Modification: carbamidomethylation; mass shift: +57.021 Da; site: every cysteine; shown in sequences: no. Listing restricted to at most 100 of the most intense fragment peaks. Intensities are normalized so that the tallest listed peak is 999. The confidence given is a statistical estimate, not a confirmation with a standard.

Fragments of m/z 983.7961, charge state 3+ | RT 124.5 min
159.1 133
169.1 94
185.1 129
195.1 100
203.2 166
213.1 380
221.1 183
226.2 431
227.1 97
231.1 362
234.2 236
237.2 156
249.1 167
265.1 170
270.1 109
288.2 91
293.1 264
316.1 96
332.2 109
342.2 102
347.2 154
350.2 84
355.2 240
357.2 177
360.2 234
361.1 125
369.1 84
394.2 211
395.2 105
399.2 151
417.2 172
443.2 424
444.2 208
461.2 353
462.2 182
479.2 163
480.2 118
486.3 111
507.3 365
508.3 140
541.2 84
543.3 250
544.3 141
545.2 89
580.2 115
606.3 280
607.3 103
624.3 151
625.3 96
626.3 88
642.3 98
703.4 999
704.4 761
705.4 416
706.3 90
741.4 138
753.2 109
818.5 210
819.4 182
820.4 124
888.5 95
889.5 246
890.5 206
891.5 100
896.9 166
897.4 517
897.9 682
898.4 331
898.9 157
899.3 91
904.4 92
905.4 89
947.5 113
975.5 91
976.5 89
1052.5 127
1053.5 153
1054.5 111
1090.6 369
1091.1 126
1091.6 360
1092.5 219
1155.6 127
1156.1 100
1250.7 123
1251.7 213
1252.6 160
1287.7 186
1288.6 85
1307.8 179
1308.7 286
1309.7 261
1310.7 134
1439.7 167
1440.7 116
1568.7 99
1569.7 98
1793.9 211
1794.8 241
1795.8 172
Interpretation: ETFTYEWTVPKEMGPTYADPVCLSK
Conf.: 0.99
Molecular formula: C134H197N29O42S2
Precursor error: +1.8 ppm
Explained intensity: 30%
Backbone bonds with an ion: 14 of 24
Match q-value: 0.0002
Peak annotations: 234.2 [y2], 347.2 [y3], 507.3 [y4], 606.3 [y5], 703.4 [y6], 818.5 [y7], 889.5 [y8], 1052.5 [y9], 1250.7 [y11], 1307.8 [y12], 897.4 [y16^2], 231.1 [b2], 479.2 [b4], 642.3 [b5], 213.1 [b2-H2O], 360.2 [b3-H2O], 461.2 [b4-H2O], 624.3 [b5-H2O], 203.2 [a2], 350.2 [a3], 159.1 [imm. W], 508.3 [y4+i], 607.3 [y5+i]

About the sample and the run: Taxonomy: Mus musculus. The protease used was trypsin. MS2 resolution: low (0.5 m/z tolerance).